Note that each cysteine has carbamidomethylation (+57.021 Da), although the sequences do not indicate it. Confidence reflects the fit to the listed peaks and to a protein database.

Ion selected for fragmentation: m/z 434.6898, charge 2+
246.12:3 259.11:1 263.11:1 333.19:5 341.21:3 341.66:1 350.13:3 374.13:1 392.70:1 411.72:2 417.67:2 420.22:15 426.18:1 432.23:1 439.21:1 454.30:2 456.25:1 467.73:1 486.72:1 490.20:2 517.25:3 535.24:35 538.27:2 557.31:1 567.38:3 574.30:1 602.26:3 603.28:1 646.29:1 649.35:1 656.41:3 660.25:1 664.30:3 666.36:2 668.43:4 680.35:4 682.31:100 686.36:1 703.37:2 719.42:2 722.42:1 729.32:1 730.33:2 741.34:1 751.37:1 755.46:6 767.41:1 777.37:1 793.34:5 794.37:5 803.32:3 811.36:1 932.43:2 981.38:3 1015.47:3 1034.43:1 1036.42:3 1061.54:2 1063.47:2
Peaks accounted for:
m/z 333.19: y2
m/z 420.22: y3
m/z 535.24: y4
m/z 682.31: y5
m/z 341.66: y5²⁺
m/z 811.36: y6
m/z 664.30: y5-H2O
m/z 793.34: y6-H2O
m/z 350.13: internal-FDS
Match: GEFDSWK (confidence 0.99)
PTMs: none | Formula: C40H53N9O13 | Mass error: -12.9 ppm | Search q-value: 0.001 | From protein: AMP-activated protein kinase glycogen-binding domain-containing protein (PDIGIT_LOCUS15635, A0A9W4USU9)

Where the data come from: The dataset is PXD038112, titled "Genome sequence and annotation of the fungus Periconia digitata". Sampled organism(s): Periconia digitata. Mycelium ground in liquid nitrogen, sequential Tris/NaCl/urea/guanidine extraction, reduction, alkylation, trypsin digestion, C18 cleanup; nanoUHPLC timsTOF Pro PASEF DDA, Aurora C18 column, 57 min gradient. Experimental condition: strain: Y3 (CNCM I-4278); material: mycelium. The peptides come from proteins digested with trypsin. Instrument: timsTOF Pro.